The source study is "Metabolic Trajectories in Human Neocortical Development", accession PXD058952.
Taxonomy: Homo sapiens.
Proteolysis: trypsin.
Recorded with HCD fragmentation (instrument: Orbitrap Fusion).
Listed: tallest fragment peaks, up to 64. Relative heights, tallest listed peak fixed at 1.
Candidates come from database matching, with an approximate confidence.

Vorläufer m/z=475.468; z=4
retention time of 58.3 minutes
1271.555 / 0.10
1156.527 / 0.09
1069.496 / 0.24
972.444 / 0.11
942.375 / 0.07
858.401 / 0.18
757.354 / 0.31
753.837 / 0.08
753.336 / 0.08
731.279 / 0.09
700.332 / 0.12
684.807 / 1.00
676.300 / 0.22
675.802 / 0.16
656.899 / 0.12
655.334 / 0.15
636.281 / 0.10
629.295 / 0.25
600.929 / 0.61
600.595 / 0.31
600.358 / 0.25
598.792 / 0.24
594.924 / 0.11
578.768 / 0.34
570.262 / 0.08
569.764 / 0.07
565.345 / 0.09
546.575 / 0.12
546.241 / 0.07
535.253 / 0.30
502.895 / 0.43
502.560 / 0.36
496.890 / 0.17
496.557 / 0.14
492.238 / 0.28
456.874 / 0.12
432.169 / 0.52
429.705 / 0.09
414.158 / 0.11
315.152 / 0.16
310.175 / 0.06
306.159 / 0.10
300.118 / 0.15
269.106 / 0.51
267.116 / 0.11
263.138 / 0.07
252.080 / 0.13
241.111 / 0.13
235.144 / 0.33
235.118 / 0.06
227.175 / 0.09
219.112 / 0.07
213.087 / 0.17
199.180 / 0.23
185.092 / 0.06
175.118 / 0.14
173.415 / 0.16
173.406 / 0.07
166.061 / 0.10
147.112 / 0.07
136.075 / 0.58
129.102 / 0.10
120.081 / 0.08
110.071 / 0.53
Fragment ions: y1 at 175.118; y2 at 306.159; y3 at 492.238; y4 at 629.295; y4^2+ at 315.152; y5 at 700.332; y6 at 757.354; y7 at 858.401; y7^2+ at 429.705; y8 at 972.444; y9 at 1069.496; y9^2+ at 535.253; y10 at 1156.527; y10^2+ at 578.768; y11 at 1271.555; y11^2+ at 636.281; y12^2+ at 684.807; y12^3+ at 456.874; y13^2+ at 753.336; y13^3+ at 502.560; y14^3+ at 546.241; y15^3+ at 600.595; b2 at 263.138; y10-H2O^2+ at 569.764; y12-H2O^2+ at 675.802; y12-NH3^2+ at 676.300; a2 at 235.144; internal-SP at 185.092; internal-PD at 213.087; internal-HP at 235.118; internal-MH-CO at 241.111; internal-MH at 269.106; internal-PDS at 300.118; internal-DSPN at 414.158; internal-YMH at 432.169; imm. H at 110.071; imm. Y at 136.075; y13^3+ 13C at 502.895; y14^3+ 13C at 546.575; y10-H2O^2+ 13C at 570.262; y15^3+ 13C at 600.929; y13^2+ 13C at 753.837
First choice: VYMHPDSPNTGAHWMR - 0.99
PTMs: none
Calculated monoisotopic mass: 1897.8352 Da
Bond coverage: 15 of 15
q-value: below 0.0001
Species: Homo sapiens
Observed mass: 1897.843 Da